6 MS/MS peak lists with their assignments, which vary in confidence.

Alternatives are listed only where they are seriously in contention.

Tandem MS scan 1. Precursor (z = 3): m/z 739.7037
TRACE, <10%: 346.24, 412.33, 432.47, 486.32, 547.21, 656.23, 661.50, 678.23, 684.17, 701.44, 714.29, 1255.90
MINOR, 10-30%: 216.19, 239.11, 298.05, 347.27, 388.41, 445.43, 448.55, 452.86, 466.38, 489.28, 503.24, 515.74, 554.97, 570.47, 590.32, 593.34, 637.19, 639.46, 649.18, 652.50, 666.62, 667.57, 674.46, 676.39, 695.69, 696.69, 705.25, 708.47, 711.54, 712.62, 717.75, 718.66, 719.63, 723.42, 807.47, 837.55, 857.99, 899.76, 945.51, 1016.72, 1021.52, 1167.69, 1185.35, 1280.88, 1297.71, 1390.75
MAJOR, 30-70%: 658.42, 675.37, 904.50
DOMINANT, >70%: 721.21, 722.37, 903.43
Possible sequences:
1) IALPAPRGSGTASDDEFENLR selected as M+1: high
Fragment assignments: 721.21 -> y13²⁺, 807.47 -> y6, 1016.72 -> y19²⁺, 590.32 -> b13²⁺, 466.38 -> b5, 1021.52 -> b20²⁺ or b11, 649.18 -> y11²⁺, 701.44 -> b7-H2O, 432.47 -> b9²⁺, 547.21 -> b12²⁺, 678.23 -> y5 or y19³⁺

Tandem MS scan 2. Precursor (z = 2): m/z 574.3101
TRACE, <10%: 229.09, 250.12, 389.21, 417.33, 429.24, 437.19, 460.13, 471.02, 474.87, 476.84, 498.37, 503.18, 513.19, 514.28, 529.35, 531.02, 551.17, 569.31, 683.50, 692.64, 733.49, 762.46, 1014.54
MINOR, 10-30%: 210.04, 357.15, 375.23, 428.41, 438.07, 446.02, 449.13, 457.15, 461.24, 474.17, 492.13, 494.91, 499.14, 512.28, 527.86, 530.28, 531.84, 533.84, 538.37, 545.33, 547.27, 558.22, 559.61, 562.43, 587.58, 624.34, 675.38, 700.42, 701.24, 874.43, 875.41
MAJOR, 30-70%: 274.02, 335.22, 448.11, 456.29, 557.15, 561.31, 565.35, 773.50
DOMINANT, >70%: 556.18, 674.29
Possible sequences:
1) [+57.0215]-TDTVIILC[+57.0215]R: fairly high
Fragment assignments: 674.29 -> y5, 456.29 -> b4-H2O, 448.11 -> y3, 561.31 -> y4, 773.50 -> y6, 335.22 -> y2, 274.02 -> b2, 565.35 -> precursor-H2O²⁺, 874.43 -> y7, 562.43 -> y4+i, 438.07 -> y7²⁺, 675.38 -> y5+i, 700.42 -> b6, 375.23 -> b3, 449.13 -> y3+i, 357.15 -> b3-H2O, 474.17 -> b4, 457.15 -> b4-H2O+i, 569.31 -> b5-H2O

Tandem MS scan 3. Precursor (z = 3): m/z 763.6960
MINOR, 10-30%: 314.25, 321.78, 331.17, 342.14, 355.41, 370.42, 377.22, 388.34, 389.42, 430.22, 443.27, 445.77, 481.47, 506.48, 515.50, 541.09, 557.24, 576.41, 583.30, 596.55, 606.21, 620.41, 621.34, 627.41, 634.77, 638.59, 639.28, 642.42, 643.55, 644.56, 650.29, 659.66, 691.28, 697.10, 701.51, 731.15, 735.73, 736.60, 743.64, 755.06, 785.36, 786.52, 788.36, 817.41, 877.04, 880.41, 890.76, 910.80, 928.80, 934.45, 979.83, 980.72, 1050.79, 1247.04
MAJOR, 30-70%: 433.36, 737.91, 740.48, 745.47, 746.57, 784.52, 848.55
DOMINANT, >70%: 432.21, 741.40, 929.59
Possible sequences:
1) TTKTPEDGGYTC[+57.0215]EITEKTTR selected as M+1: high
Fragment assignments: 432.21 -> b4, 848.55 -> y7, 433.36 -> b4+i, 701.51 -> y11²⁺, 928.80 -> y16²⁺, 377.22 -> y3, 331.17 -> b3, 979.83 -> y17²⁺, 314.25 -> b3-NH3, 576.41 -> b11²⁺, 880.41 -> y15²⁺

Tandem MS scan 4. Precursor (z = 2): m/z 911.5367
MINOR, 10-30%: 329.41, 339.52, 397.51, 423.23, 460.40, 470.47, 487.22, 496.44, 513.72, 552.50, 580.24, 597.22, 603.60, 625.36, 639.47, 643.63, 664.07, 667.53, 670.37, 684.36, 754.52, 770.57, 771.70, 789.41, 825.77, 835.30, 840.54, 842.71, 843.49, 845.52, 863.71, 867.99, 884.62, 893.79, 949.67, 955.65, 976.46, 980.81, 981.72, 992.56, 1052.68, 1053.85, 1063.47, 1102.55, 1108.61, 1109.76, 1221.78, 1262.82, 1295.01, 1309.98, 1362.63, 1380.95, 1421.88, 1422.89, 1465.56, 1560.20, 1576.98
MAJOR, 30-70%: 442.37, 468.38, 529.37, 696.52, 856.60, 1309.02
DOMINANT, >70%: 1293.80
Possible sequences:
1) TPTTLSIKPLGAISPVLN: high
Fragment assignments: 1293.80 -> b13, 442.37 -> y4, 1309.02 -> y13, 529.37 -> y5, 696.52 -> b7-H2O, 1576.98 -> b16, 1380.95 -> b14, 1052.68 -> b10, 470.47 -> b9²⁺, 496.44 -> b5-H2O, 770.57 -> y8, 1108.61 -> y11, 1309.98 -> y13+i, 1421.88 -> y14, 842.71 -> b8, 1221.78 -> y12, 1053.85 -> b10+i

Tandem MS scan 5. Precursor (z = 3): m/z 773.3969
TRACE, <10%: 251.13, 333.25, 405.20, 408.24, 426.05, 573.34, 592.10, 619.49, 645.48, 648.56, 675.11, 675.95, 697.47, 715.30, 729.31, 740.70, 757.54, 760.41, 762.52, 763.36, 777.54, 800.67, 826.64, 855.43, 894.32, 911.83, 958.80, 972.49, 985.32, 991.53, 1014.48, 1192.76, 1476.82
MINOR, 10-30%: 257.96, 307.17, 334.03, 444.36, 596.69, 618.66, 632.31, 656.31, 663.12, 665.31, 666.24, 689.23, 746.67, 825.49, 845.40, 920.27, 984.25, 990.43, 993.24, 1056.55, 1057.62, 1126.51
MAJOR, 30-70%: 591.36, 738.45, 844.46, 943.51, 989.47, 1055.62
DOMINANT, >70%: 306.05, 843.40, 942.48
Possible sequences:
1) [+57.0215]-YLKEGEPDHHIVPNVEKEK: medium
Fragment assignments: 942.48 -> y8, 843.40 -> y7, 306.05 -> a2, 1055.62 -> y9, 844.46 -> y7+i, 989.47 -> b8, 943.51 -> y8+i, 738.45 -> b12²⁺, 591.36 -> b4, 990.43 -> b8+i, 1126.51 -> b9, 665.31 -> y11²⁺, 1056.55 -> y9+i, 689.23 -> b11²⁺, 334.03 -> b2, 993.24 -> y17²⁺, 444.36 -> b3-H2O or y11³⁺, 825.49 -> y7-H2O, 632.31 -> y5, 984.25 -> y17-H2O²⁺, 596.69 -> y10²⁺, 855.43 -> y15-H2O²⁺, 762.52 -> y13-H2O²⁺, 1192.76 -> y10, 826.64 -> y7-H2O+i, 777.54 -> b6, 972.49 -> b8-NH3, 573.34 -> b4-H2O, 760.41 -> b6-NH3

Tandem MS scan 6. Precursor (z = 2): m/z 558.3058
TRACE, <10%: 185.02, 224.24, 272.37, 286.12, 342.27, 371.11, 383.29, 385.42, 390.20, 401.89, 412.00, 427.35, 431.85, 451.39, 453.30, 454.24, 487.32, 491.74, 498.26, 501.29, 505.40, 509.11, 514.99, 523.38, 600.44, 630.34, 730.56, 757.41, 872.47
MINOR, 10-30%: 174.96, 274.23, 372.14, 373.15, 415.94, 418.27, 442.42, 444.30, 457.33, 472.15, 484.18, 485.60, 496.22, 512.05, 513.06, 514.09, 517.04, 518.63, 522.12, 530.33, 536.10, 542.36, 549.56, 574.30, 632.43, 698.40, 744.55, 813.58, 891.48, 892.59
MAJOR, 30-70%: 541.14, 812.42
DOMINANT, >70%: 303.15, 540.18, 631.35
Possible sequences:
1) [+57.0215]-VDNVTIIER: medium
2) KVLEEVDQR: very low
Another sequence also explains some of the peaks.
Fragment assignments (best match): 631.35 -> y5, 812.42 -> b7, 813.58 -> b7+i, 174.96 -> y1, 632.43 -> y5+i, 549.56 -> precursor-H2O²⁺, 530.33 -> y4, 286.12 -> y2-H2O, 730.56 -> y6

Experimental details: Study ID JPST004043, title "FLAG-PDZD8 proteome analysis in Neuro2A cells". The sample was prepared from Mus musculus. The study identifies proteins that bind PDZD8 in mouse Neuro2A cells. FLAG-PDZD8 complexes were purified with anti-FLAG antibody from cells stably expressing FLAG-PDZD8 or a control vector, and peptides found in the control were subtracted from those in the FLAG-PDZD8 pull-down. The protein sample was treated with trypsin for digestion. The experiment used LTQ Orbitrap as its mass spectrometer. The fragment scans are low resolution (about ±0.5 m/z).